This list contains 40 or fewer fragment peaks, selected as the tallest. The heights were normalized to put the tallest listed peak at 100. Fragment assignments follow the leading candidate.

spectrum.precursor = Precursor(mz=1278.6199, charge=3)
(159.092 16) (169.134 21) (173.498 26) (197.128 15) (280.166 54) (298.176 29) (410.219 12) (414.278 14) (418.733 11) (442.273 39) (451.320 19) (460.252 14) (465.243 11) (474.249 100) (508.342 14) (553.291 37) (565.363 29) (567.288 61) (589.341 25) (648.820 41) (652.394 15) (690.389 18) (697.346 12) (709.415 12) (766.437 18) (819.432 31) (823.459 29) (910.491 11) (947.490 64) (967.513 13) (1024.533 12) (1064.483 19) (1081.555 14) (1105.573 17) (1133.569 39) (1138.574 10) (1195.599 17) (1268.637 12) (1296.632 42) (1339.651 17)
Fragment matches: 451.320 is y1 +K[+304.2071], 508.342 is y2 +G, 565.363 is y3 +G, 652.394 is y4 +S, 709.415 is y5 +G, 766.437 is y6 +G, 823.459 is y7 +G, 910.491 is y8 +S, 967.513 is y9 +G, 1024.533 is y10 +G, 1081.555 is y11 +G, 1138.574 is y12 +G, 1195.599 is y13 +G, 1339.651 is y15 +GS, 1064.483 is y25 2+, 442.273 is b1 +[+304.2071]-H, 589.341 is b2 +F, 690.389 is b3 +T, 819.432 is b4 +E, 410.219 is b4 2+, 947.490 is b5 +Q, 474.249 is b5 2+, 1133.569 is b6 +W, 567.288 is b6 2+, 1296.632 is b7 +Y, 648.820 is b7 2+, 697.346 is b8 2+ +P, 465.243 is b5-H2O 2+, 414.278 is a1, 1105.573 is a6, 1268.637 is a7, 169.134 is int(PV-CO), 197.128 is int(PV), 280.166 is int(PVT-H2O), 298.176 is int(PVT), 159.092 is immonium W
Proposed sequence: [+304.2071]-HFTEQWYPVTLPTGSGGSGGMGSGGGGGSGGGSGGK[+304.2071]
Reliability: near certain
Elemental formula: C152[13C]14H251N43[15N]4O55S | Theoretical neutral mass: 3832.8360 Da | Precursor error: +0.5 ppm | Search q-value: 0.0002 | Precursor neutral mass: 3832.838 Da | Order not fixed by the main ion series: V9-L11, P12-M21, G22-S23

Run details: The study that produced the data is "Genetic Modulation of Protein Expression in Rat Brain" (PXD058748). The specimen is from Rattus norvegicus. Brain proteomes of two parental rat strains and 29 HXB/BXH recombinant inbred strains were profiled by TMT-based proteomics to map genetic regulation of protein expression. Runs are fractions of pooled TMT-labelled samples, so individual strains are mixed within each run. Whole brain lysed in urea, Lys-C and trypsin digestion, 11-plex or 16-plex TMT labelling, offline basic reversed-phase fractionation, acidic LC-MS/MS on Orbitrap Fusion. Sample details: material: whole brain. Protease: trypsin. The instrument was Orbitrap Fusion, and the fragmentation method was HCD.